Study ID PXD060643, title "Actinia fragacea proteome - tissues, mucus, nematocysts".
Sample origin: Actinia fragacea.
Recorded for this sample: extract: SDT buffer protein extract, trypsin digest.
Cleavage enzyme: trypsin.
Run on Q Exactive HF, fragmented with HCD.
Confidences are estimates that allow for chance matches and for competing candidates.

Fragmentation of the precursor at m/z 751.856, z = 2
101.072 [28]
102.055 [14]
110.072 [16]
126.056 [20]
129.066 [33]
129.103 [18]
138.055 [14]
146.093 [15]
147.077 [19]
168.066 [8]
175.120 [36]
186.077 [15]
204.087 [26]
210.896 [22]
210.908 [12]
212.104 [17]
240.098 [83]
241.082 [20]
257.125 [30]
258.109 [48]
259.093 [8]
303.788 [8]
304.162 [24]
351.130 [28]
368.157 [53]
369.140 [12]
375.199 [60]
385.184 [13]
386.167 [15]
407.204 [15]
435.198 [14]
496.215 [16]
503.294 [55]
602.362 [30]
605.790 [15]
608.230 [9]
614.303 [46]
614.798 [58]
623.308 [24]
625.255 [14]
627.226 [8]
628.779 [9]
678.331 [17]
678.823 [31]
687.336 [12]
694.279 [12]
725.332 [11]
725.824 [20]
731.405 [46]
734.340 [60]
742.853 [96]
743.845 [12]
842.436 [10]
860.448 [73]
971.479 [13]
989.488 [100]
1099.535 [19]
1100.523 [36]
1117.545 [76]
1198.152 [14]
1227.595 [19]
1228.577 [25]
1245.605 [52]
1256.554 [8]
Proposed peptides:
  EQQQEEEVKAER (prob. 0.99)
Modified residues: none
Elemental formula: C60H99N19O26
Monoisotopic mass: 1501.7009 Da
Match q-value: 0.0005
Protein: RNA-binding protein 25-like isoform X1 (LOC116309075, A0A6P8J6Q8)
Precursor neutral mass: 1501.697 Da
Fragment ions: Imm-Q = 101.072; a1 = 102.055; y1 = 175.120; b2-H2O = 240.098; b2-NH3 = 241.082; QQ internal = 257.125; b2 = 258.109; EE internal = 259.093; y2 = 304.162; b3-H2O = 368.157; b3-NH3 = 369.140; y3 = 375.199; QQQ internal = 385.184; b3 = 386.167; b4-H2O = 496.215; y4 = 503.294; y5 = 602.362; y10-H2O^2 = 614.303; y10-NH3^2 = 614.798; y10^2 = 623.308; b5-H2O = 625.255; y11-H2O^2 = 678.331; y11-NH3^2 = 678.823; y11^2 = 687.336; y6 = 731.405; parent-H2O^2 = 742.853; y7-H2O = 842.436; y7 = 860.448; y8-H2O = 971.479; y8 = 989.488; y9-H2O = 1099.535; y9-NH3 = 1100.523; y9 = 1117.545; y10-H2O = 1227.595; y10-NH3 = 1228.577; y10 = 1245.605